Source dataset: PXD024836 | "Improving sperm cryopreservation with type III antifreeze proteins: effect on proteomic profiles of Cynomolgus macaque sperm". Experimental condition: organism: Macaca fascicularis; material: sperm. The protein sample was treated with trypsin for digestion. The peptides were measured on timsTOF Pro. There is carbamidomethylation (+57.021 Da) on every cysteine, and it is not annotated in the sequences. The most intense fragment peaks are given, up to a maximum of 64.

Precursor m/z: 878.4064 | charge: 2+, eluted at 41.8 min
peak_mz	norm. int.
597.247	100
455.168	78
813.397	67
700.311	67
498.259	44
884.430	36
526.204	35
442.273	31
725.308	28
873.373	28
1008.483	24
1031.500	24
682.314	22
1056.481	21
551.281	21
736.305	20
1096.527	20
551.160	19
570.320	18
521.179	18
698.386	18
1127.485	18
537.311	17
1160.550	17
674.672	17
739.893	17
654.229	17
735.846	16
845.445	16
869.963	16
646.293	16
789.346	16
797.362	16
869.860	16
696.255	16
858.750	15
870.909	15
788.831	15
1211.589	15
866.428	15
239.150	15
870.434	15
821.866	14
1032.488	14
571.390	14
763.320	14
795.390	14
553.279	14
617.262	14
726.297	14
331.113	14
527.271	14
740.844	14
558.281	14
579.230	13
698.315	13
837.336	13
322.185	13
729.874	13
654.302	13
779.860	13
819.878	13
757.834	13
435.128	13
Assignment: [Glu->pyro-Glu]-EIDDAAQFAISDPEPR (prob. 40%)
Neutral mass: 1754.798 Da
Ions assigned: b4 at 455.168, y4 at 498.259, b5 at 526.204, b6-H2O at 579.230, b6 at 597.247, y6-H2O at 682.314, y6 at 700.311, b7 at 725.308, y14-NH3^2 at 757.834, y7-H2O at 795.390, y7 at 813.397, y8-H2O at 866.428, y8 at 884.430, y9 at 1031.500, b10 at 1056.481